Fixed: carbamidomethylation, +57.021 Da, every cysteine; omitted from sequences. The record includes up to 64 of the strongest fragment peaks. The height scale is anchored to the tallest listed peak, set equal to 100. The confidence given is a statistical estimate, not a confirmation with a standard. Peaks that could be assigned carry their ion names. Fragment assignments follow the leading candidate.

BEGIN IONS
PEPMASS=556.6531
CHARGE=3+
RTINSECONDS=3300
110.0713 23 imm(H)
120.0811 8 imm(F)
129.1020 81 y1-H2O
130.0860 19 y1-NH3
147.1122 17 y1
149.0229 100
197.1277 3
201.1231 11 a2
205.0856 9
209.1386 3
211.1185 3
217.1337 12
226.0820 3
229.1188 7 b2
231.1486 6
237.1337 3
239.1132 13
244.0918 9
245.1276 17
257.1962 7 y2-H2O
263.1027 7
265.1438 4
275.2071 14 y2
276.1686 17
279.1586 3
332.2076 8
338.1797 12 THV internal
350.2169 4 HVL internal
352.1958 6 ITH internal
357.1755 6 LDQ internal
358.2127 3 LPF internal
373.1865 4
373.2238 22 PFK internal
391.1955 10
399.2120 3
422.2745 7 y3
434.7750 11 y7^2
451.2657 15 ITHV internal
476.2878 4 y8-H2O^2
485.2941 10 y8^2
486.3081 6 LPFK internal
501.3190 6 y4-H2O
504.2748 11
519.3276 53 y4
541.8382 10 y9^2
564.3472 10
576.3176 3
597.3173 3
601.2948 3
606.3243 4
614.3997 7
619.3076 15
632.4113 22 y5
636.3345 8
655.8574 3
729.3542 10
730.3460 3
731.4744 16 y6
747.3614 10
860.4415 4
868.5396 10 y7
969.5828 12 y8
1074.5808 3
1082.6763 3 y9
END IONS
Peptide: DLDQLITHVLPFKK picked at isotope +1
Probability correct: 90%
PTMs: none; Calculated mass: 1665.9454 Da; Share of listed intensity explained: 56%; Cleavages seen: 10 of 13

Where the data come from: The sample was prepared from Homo sapiens. Precursors were fragmented using HCD.